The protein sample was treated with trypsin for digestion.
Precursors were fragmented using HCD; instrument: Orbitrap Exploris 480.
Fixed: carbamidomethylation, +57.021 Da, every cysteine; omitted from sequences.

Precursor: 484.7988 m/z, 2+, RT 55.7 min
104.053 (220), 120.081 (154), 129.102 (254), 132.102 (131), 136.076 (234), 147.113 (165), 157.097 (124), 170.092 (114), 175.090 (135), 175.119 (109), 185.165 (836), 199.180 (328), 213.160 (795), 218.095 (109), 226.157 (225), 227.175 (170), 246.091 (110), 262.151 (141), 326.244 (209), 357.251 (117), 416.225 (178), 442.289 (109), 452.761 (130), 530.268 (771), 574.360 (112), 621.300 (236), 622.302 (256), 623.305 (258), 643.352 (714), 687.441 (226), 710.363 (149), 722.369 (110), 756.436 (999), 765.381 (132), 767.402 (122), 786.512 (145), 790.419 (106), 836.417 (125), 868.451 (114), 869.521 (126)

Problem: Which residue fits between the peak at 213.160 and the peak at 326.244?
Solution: Difference 113.084, in line with leucine or isoleucine (L/I) (residue mass 113.084).

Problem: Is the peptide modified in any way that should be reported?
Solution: No modifications to list.

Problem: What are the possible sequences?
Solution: VLLINGSPR
Posterior probability: 99%

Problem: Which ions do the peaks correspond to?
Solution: 175.119: y1 | 185.165: a2 | 199.180: internal LL-CO | 213.160: b2 | 227.175: internal LL | 326.244: b3 | 416.225: y4 | 530.268: y5 | 643.352: y6 | 756.436: y7 | 869.521: y8

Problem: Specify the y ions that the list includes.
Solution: y1, y4, y5, y6, y7 and y8.

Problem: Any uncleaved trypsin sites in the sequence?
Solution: None.

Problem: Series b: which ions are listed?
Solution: b2 and b3.

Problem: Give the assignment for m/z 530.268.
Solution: The signal at m/z 530.268 corresponds to y5, namely the last 5 residues (NGSPR), charge 1+.